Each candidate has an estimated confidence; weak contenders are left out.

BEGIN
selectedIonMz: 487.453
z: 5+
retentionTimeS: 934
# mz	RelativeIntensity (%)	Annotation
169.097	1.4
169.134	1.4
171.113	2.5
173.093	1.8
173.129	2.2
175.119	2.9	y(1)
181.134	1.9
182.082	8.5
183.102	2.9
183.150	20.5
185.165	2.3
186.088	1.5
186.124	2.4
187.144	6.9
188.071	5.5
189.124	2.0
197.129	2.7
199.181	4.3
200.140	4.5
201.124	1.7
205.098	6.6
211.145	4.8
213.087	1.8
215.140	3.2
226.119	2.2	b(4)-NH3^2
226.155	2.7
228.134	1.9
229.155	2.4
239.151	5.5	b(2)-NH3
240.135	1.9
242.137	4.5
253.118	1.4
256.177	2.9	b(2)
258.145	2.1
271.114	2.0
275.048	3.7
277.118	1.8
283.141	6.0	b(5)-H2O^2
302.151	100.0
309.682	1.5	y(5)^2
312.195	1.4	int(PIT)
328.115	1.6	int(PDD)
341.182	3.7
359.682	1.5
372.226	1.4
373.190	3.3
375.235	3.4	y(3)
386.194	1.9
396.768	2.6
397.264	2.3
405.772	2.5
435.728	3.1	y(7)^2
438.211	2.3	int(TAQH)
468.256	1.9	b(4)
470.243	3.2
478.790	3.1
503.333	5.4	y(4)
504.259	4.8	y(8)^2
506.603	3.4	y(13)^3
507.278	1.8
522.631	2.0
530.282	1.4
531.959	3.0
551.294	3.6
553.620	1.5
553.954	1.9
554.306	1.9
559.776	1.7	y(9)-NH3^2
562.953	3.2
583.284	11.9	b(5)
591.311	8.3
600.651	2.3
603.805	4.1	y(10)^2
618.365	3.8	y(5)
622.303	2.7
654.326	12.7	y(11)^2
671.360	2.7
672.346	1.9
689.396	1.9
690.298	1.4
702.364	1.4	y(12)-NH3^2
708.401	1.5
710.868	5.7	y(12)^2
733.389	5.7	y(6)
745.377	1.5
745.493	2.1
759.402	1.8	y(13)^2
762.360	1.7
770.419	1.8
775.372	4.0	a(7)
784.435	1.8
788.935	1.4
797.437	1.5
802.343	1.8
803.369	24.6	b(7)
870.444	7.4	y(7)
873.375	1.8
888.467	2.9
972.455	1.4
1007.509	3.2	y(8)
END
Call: VRPDDYGIPITAQHHDDKTVR - confident, 99%
Elemental formula: C105H165N33O34
Monoisotopic mass: 2432.2197 Da
Bond coverage: 15 of 20
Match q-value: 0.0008
Organism: Nitrospira moscoviensis
Precursor neutral mass: 2432.229 Da
Cleavage: one end was not made by the enzyme
Order taken from the database: V1-R2, P3-D4, Y6-G7, A12-Q13, T19-V20

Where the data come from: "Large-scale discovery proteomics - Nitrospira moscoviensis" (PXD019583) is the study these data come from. The sample under study is from Nitrospira moscoviensis. Sample conditions: strain: M-1; genome: NZ_CP011801.1; material: cells; medium: NOB mineral salts medium with nitrite; setting: membrane bioreactor, steady state; extract: membrane protein fraction (DDM solubilised). Digestion protease: chymotrypsin. Mass spectrometer used: Q Exactive.